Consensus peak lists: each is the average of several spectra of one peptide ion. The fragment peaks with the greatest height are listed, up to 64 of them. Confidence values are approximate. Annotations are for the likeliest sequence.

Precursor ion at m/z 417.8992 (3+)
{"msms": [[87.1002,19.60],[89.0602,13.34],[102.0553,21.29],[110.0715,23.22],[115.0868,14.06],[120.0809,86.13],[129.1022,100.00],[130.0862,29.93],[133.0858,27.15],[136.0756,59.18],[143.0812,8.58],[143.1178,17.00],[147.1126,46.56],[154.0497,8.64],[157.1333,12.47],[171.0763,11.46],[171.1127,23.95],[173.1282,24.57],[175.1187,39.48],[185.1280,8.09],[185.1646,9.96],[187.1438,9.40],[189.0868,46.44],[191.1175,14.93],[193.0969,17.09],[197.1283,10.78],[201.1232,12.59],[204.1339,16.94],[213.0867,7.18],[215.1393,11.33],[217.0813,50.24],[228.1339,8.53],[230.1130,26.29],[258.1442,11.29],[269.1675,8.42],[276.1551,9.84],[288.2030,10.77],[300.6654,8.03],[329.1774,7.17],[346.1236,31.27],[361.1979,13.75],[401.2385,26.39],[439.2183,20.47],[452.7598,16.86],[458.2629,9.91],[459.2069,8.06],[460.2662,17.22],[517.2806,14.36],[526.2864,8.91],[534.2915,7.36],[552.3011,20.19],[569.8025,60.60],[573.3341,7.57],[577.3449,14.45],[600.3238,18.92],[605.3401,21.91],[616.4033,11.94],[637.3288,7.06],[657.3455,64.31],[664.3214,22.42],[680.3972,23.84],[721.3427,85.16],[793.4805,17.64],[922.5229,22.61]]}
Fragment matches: [(147.1126, "y1 +K"), (276.1551, "y2 +E"), (439.2183, "y3 +Y"), (552.3011, "y4 +I"), (680.3972, "y5 +K"), (793.4805, "y6 +I"), (922.5229, "y7 +E"), (526.2864, "y8²⁺ +E"), (569.8025, "y9²⁺ +S"), (201.1232, "b2 +IS"), (459.2069, "b4 +EE"), (129.1022, "y1-H2O"), (130.0862, "y1-NH3"), (258.1442, "y2-H2O"), (534.2915, "y4-H2O"), (452.7598, "y7-H2O²⁺"), (517.2806, "y8-H2O²⁺"), (173.1282, "a2"), (346.1236, "internal-SEE"), (102.0553, "Imm-E"), (136.0756, "Imm-Y")]
Proposed peptide: ISEEIKIYEK
Conf.: confident, 99%
Molecular formula: C57H94N12O19
Explained intensity: 39%
From protein: Serine/threonine kinase YeaG (yeaG, P0ACY3)
Protein positions: 335-344
Residues whose order the peaks leave open: none

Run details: This sample is of Escherichia coli origin. The spectra were recorded with HCD fragmentation.